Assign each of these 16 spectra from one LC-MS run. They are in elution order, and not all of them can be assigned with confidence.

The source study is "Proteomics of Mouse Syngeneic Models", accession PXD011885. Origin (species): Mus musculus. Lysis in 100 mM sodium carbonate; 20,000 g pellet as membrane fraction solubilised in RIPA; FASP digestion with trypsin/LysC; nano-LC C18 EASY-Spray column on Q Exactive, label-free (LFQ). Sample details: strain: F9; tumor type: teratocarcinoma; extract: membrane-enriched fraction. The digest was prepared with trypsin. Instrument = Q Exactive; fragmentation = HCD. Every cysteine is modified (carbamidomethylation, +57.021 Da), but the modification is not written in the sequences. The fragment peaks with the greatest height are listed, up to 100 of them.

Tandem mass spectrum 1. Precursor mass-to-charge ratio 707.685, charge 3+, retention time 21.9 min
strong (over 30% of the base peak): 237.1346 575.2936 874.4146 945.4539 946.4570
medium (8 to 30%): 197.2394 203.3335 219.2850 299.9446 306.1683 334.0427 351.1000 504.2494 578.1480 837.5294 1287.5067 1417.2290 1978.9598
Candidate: VHQNKPAASNQAGNQASNQR selected as M+1 (80%); or VHQN(+0.98)KPAASNQAGNQASNQR (5%)
Either deamidation, or the instrument picked a heavier isotope.
Fragment annotation, assuming the first: 237.1346 [b2] | 504.2494 [y4] | 575.2936 [y5] | 874.4146 [y8] | 945.4539 [y9] | 946.4570 [y9 13C]

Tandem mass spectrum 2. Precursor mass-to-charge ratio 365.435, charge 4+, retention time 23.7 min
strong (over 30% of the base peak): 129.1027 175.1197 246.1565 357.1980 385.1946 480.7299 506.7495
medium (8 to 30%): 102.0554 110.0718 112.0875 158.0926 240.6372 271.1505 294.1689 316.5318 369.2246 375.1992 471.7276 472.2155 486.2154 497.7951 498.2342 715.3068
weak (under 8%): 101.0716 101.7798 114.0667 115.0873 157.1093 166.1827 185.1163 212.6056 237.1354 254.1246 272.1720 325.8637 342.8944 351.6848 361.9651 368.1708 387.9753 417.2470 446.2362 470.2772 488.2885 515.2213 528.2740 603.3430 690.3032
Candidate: RNNLNREDAEAR selected as M+1 (90%)
Cleavages seen: 8 of 11 | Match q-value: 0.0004 | Order taken from the database: R1-N2, N5-R6, E7-D8
Fragment annotation: 102.0554 [imm(E)] | 112.0875 [imm(R-NH3)] | 157.1093 [y1-H2O] | 158.0926 [y1-NH3] | 175.1197 [y1] | 240.6372 [b4-H2O^2+] | 246.1565 [y2] | 254.1246 [b2-NH3] | 271.1505 [b2] | 357.1980 [a3] | 368.1708 [b3-NH3] | 375.1992 [y3] | 385.1946 [b3] | 446.2362 [y4] | 471.7276 [y8-H2O^2+] | 472.2155 [y8-NH3^2+] | 480.7299 [y8^2+] | 498.2342 [b8-NH3^2+] | 506.7495 [b8^2+] | 515.2213 [int. NRED] | 690.3032 [y6]

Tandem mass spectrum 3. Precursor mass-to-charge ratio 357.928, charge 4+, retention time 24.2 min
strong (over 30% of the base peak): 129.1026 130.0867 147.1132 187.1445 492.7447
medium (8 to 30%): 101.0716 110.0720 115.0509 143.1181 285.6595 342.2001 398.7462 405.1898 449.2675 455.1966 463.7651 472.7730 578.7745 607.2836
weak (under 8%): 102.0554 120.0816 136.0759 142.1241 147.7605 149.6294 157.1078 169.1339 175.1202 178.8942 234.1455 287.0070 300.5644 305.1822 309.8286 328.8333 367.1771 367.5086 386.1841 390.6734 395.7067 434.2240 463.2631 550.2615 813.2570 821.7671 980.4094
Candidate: TLGGDGHRAEEASK selected as M+1 (99%)
Cleavages seen: 10 of 13 | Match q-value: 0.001 | Order taken from the database: T1-L2, R8-E10
Fragment annotation: 102.0554 [imm(E)] | 110.0720 [imm(H)] | 115.0509 [int. GG] | 129.1026 [y1-H2O] | 130.0867 [y1-NH3] | 147.1132 [y1] | 187.1445 [a2] | 234.1455 [y2] | 305.1822 [y3] | 309.8286 [y8^3+] | 328.8333 [y9^3+] | 367.1771 [y10^3+] | 367.5086 [y10^3+ 13C] | 386.1841 [y11^3+] | 395.7067 [y7^2+] | 405.1898 [y12^3+] | 434.2240 [y4] | 492.7447 [y9^2+] | 550.2615 [y10^2+] | 578.7745 [y11^2+] | 607.2836 [y12^2+]

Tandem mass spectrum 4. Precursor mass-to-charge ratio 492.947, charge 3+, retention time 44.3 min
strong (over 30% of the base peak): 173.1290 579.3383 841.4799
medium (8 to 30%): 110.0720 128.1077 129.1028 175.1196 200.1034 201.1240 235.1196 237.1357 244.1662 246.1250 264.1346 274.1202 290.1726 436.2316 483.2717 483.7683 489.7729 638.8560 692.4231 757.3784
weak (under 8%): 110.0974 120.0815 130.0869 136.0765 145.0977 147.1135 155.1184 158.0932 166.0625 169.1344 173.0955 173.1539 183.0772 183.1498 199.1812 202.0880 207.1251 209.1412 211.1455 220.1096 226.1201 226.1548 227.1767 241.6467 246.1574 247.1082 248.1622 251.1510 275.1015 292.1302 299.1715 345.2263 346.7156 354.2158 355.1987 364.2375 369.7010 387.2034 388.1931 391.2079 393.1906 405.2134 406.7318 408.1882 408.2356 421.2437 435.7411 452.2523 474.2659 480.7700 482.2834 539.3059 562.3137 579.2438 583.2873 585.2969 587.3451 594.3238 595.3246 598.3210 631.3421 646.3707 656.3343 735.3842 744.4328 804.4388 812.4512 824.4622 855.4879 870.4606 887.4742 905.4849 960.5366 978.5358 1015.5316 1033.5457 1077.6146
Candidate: TVAQVHPLSATQPK (75%)
Fragment annotation: 110.0720 [imm(H)] | 129.1028 [y1-H2O] | 130.0869 [y1-NH3] | 147.1135 [y1] | 173.1290 [a2] | 201.1240 [b2] | 226.1548 [y2-H2O] | 244.1662 [y2] | 299.1715 [int. VAQ] | 354.2158 [y3-H2O] | 355.1987 [y3-NH3] | 421.2437 [y8^2+] | 436.2316 [int. AQVH] | 480.7700 [y9-H2O^2+] | 489.7729 [y9^2+] | 539.3059 [y10^2+] | 598.3210 [int. PLSATQ] | 631.3421 [y6] | 638.8560 [y12^2+] | 744.4328 [y7] | 841.4799 [y8] | 960.5366 [y9-H2O] | 978.5358 [y9] | 1077.6146 [y10]

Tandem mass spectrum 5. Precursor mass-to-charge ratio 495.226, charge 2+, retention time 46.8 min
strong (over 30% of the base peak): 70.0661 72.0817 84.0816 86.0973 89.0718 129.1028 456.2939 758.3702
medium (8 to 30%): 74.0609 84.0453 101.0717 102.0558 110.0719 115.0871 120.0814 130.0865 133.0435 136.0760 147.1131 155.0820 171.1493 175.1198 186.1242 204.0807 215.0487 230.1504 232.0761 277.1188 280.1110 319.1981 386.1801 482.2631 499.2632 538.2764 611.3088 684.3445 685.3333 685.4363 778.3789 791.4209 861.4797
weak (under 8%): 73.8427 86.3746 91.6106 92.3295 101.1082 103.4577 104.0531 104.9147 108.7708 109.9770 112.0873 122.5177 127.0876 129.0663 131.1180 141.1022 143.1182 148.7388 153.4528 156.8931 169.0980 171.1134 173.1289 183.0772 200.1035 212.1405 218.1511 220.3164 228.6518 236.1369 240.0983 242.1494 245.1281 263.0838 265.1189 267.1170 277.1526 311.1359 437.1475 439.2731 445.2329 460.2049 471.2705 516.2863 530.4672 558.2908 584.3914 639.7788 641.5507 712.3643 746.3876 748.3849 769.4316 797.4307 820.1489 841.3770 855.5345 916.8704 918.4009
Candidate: ACFEYTAK (99%)
Cleavages seen: 7 of 7 | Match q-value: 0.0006 | Order taken from the database: none
Fragment annotation: 74.0609 [imm(T)] | 84.0453 [imm(E-H2O)] | 84.0816 [imm(K-NH3)] | 101.1082 [imm(K)] | 102.0558 [imm(E)] | 120.0814 [imm(F)] | 129.1028 [y1-H2O] | 130.0865 [y1-NH3] | 133.0435 [imm(C(cam))] | 136.0760 [imm(Y)] | 147.1131 [y1] | 204.0807 [a2] | 218.1511 [y2] | 232.0761 [b2] | 319.1981 [y3] | 482.2631 [y4] | 611.3088 [y5] | 758.3702 [y6] | 918.4009 [y7]

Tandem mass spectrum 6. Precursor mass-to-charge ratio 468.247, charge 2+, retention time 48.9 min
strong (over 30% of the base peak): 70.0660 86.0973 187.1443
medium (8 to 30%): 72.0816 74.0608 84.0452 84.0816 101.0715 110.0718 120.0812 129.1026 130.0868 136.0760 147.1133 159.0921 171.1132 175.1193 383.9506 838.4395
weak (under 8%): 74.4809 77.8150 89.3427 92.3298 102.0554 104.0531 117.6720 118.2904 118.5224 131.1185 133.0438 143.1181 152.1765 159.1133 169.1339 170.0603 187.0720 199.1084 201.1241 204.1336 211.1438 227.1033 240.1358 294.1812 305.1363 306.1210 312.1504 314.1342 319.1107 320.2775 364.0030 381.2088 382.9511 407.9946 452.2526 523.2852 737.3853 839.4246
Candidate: PTDVAASFK (99%)
Cleavages seen: 8 of 8 | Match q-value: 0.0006 | Order taken from the database: none
Fragment annotation: 70.0660 [imm(P)] | 72.0816 [imm(V)] | 74.0608 [imm(T)] | 84.0816 [imm(K-NH3)] | 120.0812 [imm(F)] | 129.1026 [y1-H2O] | 130.0868 [y1-NH3] | 147.1133 [y1] | 171.1132 [a2] | 199.1084 [b2] | 294.1812 [y2] | 314.1342 [b3] | 381.2088 [y3] | 452.2526 [y4] | 523.2852 [y5] | 737.3853 [y7] | 838.4395 [y8]

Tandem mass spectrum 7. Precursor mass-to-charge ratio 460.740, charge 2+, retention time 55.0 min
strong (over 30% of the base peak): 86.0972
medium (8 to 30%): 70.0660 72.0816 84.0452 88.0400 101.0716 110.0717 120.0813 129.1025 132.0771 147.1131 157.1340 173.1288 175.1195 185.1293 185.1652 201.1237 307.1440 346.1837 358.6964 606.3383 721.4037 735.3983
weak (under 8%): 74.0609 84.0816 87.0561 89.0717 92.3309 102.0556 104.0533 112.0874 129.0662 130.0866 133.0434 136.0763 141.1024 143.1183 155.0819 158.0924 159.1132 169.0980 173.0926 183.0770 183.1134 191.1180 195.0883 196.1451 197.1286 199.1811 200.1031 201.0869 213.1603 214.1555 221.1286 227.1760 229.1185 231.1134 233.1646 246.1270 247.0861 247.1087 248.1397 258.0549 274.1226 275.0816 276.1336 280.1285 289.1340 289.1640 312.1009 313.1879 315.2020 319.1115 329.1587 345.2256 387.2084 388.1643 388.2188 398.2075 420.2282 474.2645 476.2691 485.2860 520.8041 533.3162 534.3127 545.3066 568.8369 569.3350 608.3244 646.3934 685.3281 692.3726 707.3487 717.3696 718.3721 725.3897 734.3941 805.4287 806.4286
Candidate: NCLLICK (90%)
Cleavages seen: 6 of 6 | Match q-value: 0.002 | Order taken from the database: none
Fragment annotation: 84.0816 [imm(K-NH3)] | 86.0972 [imm(L/I)] | 87.0561 [a1] | 129.1025 [y1-H2O] | 130.0866 [y1-NH3] | 133.0434 [imm(C(cam))] | 147.1131 [y1] | 247.0861 [a2] | 258.0549 [b2-NH3] | 275.0816 [b2] | 289.1340 [y2-H2O] | 307.1440 [y2] | 387.2084 [int. CLL] | 388.1643 [b3] | 420.2282 [y3] | 533.3162 [y4] | 646.3934 [y5] | 806.4286 [y6]

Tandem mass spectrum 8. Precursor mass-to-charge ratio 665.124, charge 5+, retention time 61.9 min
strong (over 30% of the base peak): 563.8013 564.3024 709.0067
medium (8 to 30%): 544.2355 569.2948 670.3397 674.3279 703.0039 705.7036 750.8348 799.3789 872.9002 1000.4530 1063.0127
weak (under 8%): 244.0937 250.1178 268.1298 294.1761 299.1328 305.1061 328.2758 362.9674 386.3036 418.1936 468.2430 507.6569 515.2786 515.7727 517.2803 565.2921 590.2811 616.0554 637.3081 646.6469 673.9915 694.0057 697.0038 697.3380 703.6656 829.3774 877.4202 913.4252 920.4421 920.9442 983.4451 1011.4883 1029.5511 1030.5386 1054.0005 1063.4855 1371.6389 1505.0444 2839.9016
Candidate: DGEENREKEPTKPLESPTSPVSNETTSSFK selected as M+1 (90%)
Cleavages seen: 10 of 29 | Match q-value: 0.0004 | Order taken from the database: D1-E9, P10-S16, P17-S19, P20-V21, F29-K30
Fragment annotation: 294.1761 [y2] | 468.2430 [y4] | 544.2355 [b9^2+] | 569.2948 [y5] | 590.2811 [y11-NH3^2+] | 670.3397 [y6] | 709.0067 [b19^3+] | 799.3789 [y7] | 913.4252 [y8] | 920.4421 [b16^2+] | 920.9442 [b16^2+ 13C] | 983.4451 [y9-NH3] | 1000.4530 [y9] | 1054.0005 [b19-H2O^2+] | 1063.0127 [b19^2+]

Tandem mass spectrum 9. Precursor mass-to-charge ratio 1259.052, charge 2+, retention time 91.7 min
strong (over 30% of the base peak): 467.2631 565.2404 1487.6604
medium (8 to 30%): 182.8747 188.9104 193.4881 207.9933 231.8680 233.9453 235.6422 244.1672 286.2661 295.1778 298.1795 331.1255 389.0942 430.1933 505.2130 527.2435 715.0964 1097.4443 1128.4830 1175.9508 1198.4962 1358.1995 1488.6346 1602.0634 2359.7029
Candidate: SAGDVPVTTSDAFATSGGMAEPGS(+79.97)PK (90%)
Cleavages seen: 7 of 25 | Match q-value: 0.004 | Order taken from the database: S1-D4, V7-A14, S16-E21, P22-S24, P25-K26
Fragment annotation: 244.1672 [y2] | 298.1795 [int. PVT] | 331.1255 [b4] | 430.1933 [b5] | 467.2631 [y5-H3PO4] | 527.2435 [b6] | 565.2404 [y5] | 1097.4443 [y11] | 1198.4962 [y12]

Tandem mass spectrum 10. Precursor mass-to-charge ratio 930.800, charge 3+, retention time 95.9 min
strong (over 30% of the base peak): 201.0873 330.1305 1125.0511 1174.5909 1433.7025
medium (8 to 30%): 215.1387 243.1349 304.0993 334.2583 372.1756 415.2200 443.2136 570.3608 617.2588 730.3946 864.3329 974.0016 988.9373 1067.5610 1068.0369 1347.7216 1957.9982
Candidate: AEEIVN(+0.98)GMIEAAKPVYTQDCPLAAAK (75%)
Fragment annotation: 201.0873 [b2] | 215.1387 [int. EI-CO] | 243.1349 [int. EI] | 330.1305 [b3] | 372.1756 [int. EEI] | 415.2200 [a4] | 443.2136 [b4] | 570.3608 [y6] | 730.3946 [y7] | 1125.0511 [y21^2+] | 1174.5909 [y22^2+] | 1433.7025 [y13]

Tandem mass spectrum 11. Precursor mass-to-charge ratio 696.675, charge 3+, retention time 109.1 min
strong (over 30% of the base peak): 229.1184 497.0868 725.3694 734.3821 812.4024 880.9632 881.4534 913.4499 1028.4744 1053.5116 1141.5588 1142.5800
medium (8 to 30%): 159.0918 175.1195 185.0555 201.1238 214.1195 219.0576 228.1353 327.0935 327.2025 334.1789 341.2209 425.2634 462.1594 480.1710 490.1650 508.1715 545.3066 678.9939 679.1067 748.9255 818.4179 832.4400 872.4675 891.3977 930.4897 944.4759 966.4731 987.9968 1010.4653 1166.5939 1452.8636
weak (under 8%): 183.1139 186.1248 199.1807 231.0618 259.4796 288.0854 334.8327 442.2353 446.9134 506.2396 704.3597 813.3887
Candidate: DN(+0.98)GGYILNVLDTSGQDIHR (98%)
Cleavages seen: 11 of 18 | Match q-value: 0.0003 | Order taken from the database: D1-N2, G4-Y5, L7-V9, G14-D16, I17-H18
Fragment annotation: 175.1195 [y1] | 231.0618 [b2] | 288.0854 [b3] | 327.0935 [b4-H2O] | 327.2025 [int. LNV] | 334.1789 [int. GYI] | 341.2209 [int. ILN] | 425.2634 [y3] | 480.1710 [a5] | 508.1715 [b5] | 725.3694 [y6] | 734.3821 [y13^2+] | 812.4024 [y7] | 913.4499 [y8] | 1010.4653 [y9-H2O] | 1028.4744 [y9] | 1141.5588 [y10]

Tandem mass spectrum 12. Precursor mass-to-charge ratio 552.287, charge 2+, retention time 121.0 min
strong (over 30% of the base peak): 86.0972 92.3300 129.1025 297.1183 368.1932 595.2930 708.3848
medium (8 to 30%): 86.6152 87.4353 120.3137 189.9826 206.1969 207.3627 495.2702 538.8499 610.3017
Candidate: KGHNGTIEFT (50%)
Fragment annotation: 86.0972 [imm(L/I)] | 595.2930 [b6] | 610.3017 [y5] | 708.3848 [b7]

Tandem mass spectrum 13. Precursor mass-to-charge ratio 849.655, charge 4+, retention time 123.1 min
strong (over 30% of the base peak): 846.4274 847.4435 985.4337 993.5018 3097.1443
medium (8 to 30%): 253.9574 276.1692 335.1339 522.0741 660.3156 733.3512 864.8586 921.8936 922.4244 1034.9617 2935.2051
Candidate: YGNVSHFVNHSCDPNLQVFSVFIDNLDTR selected as M+1 (90%)
Cleavages seen: 8 of 28 | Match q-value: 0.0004 | Order taken from the database: Y1-N3, V4-N15, L16-Q17, F19-V21, D24-D27, T28-R29
Fragment annotation: 276.1692 [y2] | 335.1339 [b3] | 733.3512 [y6] | 846.4274 [y7] | 864.8586 [b15^2+] | 985.4337 [b17^2+] | 993.5018 [y8] | 1034.9617 [b18^2+]

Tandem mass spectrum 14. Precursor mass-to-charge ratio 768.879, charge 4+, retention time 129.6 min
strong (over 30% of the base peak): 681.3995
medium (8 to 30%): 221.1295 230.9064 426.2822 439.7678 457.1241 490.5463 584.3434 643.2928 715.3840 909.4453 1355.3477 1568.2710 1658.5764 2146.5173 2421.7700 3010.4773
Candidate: TFPVQEYFLEDCIQMTQFIPPPKDK selected as M+1 (50%); or TFPVQ(+0.98)EYFLEDCIQMTQFIPPPKDK (10%)
Either deamidation, or the instrument picked a heavier isotope.
Fragment annotation, assuming the first: 221.1295 [a2] | 584.3434 [y5] | 681.3995 [y6] | 715.3840 [y12^2+] | 909.4453 [y15^2+]

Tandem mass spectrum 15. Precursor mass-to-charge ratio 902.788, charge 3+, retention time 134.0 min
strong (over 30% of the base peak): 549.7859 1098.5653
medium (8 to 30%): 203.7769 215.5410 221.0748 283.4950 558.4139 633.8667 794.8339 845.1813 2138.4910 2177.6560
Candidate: none found

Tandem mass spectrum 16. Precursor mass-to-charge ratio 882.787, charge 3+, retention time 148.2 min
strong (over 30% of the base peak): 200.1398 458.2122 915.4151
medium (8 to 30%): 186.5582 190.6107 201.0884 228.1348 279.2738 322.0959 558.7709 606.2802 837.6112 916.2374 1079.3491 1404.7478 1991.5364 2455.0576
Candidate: EALLSCLLFVLSQQQPPDSGEASR selected as M+1 (60%)
Fragment annotation: 201.0884 [b2] | 458.2122 [y9^2+] | 606.2802 [y6] | 915.4151 [y9]